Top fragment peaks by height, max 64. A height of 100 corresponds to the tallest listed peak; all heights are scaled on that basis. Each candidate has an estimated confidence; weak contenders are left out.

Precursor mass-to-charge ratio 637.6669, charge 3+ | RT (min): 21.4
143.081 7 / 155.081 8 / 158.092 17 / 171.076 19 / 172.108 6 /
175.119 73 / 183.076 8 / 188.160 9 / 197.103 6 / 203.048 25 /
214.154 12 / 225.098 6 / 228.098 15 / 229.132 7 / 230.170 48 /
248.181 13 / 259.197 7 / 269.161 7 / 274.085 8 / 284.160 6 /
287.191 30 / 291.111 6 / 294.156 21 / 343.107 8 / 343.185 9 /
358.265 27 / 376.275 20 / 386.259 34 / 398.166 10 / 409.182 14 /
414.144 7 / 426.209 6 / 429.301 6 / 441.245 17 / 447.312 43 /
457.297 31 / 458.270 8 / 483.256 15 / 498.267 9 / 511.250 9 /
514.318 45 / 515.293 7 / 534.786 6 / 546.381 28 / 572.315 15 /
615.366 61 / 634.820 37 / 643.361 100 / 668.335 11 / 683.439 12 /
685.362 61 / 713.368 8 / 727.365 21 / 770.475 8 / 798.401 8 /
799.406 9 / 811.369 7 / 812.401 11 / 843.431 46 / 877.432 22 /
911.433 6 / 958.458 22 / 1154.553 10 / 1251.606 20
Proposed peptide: [TMT6plex]-GVAGEPGRDGTP[Oxidation]GGP[Oxidation]GIR
Conf.: 0.75
Peak assignments: y1 (175.119), y4 (458.270), y5 (515.293), y6 (572.315), y7 (685.362), y7 2+ (343.185), y9 (843.431), y10 (958.458), y13 2+ (634.820), b1 (287.191), b2 (386.259), b3 (457.297), b4 (514.318), b5 (643.361), b9 2+ (534.786), b14 2+ (727.365), b16 2+ (812.401), y1-NH3 (158.092), y4-NH3 (441.245), y5-NH3 (498.267), y7-NH3 (668.335), y12-NH3 (1154.553), y13-NH3 (1251.606), a1 (259.197), a2 (358.265), a3 (429.301), a5 (615.366), int P[Oxidation]G-CO (143.081), int PG (155.081), int P[Oxidation]G (171.076), int P[Oxidation]GG (228.098), int P[Oxidation]GI (284.160), int P[Oxidation]GGP[Oxidation]G (398.166), int PGRD (426.209), int P[Oxidation]GGP[Oxidation]GI (511.250), whole tag (230.170)

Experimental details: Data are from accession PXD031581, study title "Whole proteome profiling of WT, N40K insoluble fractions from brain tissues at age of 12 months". The sample was obtained from Mus musculus. Conditions of this sample: run type: fraction series; material: hippocampus; time: 12 months of age; extract: RIPA-insoluble fraction (8 M urea, 2% SDS); tmt mix: wild type and N40K transgenic; fraction: 25. Proteolytic enzyme: trypsin. Instrument used: Q Exactive HF. Fragmentation used: HCD.